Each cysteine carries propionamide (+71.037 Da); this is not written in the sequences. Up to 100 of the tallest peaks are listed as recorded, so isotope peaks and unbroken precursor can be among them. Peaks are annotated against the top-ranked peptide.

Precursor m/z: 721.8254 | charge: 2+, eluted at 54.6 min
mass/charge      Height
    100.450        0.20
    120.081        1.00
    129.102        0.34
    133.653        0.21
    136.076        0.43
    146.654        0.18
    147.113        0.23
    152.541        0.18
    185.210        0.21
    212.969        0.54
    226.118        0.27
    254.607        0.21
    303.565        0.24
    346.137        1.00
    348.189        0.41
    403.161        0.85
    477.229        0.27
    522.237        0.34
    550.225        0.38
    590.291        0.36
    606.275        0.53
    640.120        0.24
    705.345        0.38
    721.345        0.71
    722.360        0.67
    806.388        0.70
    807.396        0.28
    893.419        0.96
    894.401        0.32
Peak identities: y1 = 147.11; y3 = 348.19; y4 = 477.23; y5 = 606.28; y6 = 705.35; y7 = 806.39; y8 = 893.42; b3 = 346.14; b4 = 403.16; b5 = 550.23; y1-H2O = 129.10; a5 = 522.24; immonium F = 120.08; immonium Y = 136.08; y7 isotope = 807.40
Match: [-17.0265]-QYAGFSTVEESNK
Confidence: very high, 99%
Modified residues: cyclisation to pyroglutamate on the N-terminus; Molecular formula: C63H91N15O24; Calculated monoisotopic mass: 1441.6361 Da; Matched intensity: 64%; Protein: Methylmalonyl-CoA mutase, mitochondrial (MMUT, Q9GK13); Location: 109-121; Taxon: Bos taurus; Neutral mass: 1441.636 Da; Order not fixed by the main ion series: Q1-A3, S11-N12

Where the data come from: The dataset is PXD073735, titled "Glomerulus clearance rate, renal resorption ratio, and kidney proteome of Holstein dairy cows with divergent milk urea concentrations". The specimen is from Bos taurus. Conditions of this sample: strain: German Holstein; material: kidney cortex and medulla; medium: total mixed ration, 15% crude protein. The proteins underwent trypsin digestion. Spectra were acquired on Q Exactive HF.